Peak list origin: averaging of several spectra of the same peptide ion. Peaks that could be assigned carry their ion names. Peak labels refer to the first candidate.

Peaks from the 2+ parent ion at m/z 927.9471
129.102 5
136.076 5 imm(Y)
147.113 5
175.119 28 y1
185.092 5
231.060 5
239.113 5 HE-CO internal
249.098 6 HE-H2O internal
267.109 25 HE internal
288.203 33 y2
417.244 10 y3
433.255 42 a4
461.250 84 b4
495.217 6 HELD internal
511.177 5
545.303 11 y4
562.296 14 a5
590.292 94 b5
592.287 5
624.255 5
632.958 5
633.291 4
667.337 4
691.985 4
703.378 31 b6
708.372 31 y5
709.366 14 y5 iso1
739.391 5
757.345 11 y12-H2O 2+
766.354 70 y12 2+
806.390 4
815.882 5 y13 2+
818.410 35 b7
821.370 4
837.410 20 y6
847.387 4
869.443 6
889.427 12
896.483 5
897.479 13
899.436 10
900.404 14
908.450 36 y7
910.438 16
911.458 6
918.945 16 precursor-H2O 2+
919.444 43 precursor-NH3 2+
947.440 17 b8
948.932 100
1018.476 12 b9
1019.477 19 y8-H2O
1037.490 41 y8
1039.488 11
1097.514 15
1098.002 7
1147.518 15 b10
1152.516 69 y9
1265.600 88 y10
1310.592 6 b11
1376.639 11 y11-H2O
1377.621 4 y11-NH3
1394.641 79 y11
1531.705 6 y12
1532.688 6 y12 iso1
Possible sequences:
* Q[Gln->pyro-Glu]LVHELDEAEYQEIR, 0.99
Intensity explained: 79%
Bond coverage: 13 of 14
Source protein: Proteasome activator complex subunit 1 (Psme1, P97371)
Location: 199-213
Organism: Mus musculus
Residues whose order the peaks leave open: Q1-L2

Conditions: Organism of origin: Mus musculus. Note that fragmentation was by HCD.